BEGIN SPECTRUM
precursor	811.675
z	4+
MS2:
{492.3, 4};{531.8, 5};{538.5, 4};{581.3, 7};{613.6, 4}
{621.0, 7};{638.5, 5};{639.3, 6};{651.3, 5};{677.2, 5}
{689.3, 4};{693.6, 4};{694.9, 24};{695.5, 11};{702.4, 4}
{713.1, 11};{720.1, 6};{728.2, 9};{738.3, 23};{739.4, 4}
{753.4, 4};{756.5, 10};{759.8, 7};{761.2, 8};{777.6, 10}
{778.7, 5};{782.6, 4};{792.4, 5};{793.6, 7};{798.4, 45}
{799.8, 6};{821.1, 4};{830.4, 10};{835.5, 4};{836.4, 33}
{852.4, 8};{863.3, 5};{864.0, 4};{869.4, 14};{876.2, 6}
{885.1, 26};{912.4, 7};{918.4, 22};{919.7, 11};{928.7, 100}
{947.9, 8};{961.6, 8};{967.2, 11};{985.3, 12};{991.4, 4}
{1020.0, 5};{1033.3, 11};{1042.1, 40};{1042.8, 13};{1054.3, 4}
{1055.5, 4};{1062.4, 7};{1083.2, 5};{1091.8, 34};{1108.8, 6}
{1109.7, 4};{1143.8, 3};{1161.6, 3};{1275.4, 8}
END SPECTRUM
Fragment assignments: 777.6: y13 2+, 821.1: y14 2+ +S, 885.1: y15 2+ +Q, 928.7: y16 2+ +S, 1042.1: y18 2+ +NL, 1091.8: y19 2+ +V, 728.2: y19 3+, 798.4: y21 3+ +PL, 836.4: y22 3+ +N, 869.4: y23 3+ +V, 918.4: y24 3+ +F, 967.2: y25 3+ +F, 492.3: b5, 639.3: b6 +F, 852.4: b8 +VN, 1062.4: b10 +PL, 1161.6: b11 +V, 694.9: b13 2+ or y18 3+, 738.3: b7 or b14 2+
Interpretation: VSSAFFVNPLVNLSQSEAIYQAFIEKGER
Confidence: 99%
Could also be: none close
Modified residues: none; Formula: C148H227N37O45; Explained intensity: 60%; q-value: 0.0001; Precursor neutral mass: 3242.671 Da; Order taken from the database: V1-A4, P9-L10, N12-L13, E17-R29

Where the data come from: Species listed for the study: Bathymodiolus thermophilus and Bathymodiolus azoricus. Experimental condition: material: gill tissue. The enzyme used for digestion was trypsin. The fragment scans are low resolution (about ±0.5 m/z).